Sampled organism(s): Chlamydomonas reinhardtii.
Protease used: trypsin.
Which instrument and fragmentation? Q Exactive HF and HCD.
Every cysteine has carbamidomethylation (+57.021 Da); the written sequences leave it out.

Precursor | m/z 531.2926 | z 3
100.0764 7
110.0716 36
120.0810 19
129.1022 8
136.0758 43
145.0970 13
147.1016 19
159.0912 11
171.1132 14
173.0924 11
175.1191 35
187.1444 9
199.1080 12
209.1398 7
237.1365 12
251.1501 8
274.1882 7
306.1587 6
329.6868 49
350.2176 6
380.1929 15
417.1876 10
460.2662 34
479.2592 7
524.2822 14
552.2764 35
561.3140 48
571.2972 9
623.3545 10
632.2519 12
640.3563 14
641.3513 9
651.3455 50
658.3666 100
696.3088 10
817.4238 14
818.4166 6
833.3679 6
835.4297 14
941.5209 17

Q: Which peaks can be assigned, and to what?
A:
- y1 +R, 175.1191
- y2 +V, 274.1882
- y3 +W, 460.2662
- y4 +T, 561.3140
- y5 +P, 658.3666
- y5(2+), 329.6868
- y8 +PSV, 941.5209
- b2 +AT, 173.0924
- b5 +ELH, 552.2764
- b6 +V, 651.3455
- b8 +PS, 835.4297
- y5-H2O, 640.3563
- b8-H2O, 817.4238
- a2, 145.0970
- a5, 524.2822
- a6, 623.3545
- internal-PT-CO, 171.1132
- internal-PT, 199.1080
- internal-HV-CO, 209.1398
- internal-HV, 237.1365
- internal-LH, 251.1501
- internal-LHV, 350.2176
- internal-ELH, 380.1929
- internal-ELHV, 479.2592
- immonium H, 110.0716
- immonium W, 159.0912

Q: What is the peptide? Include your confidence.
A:
1. ATELHVPSVPTWVR: confident

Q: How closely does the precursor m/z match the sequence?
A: Taking 531.2912 as the calculated m/z, the error equals +2.6 ppm.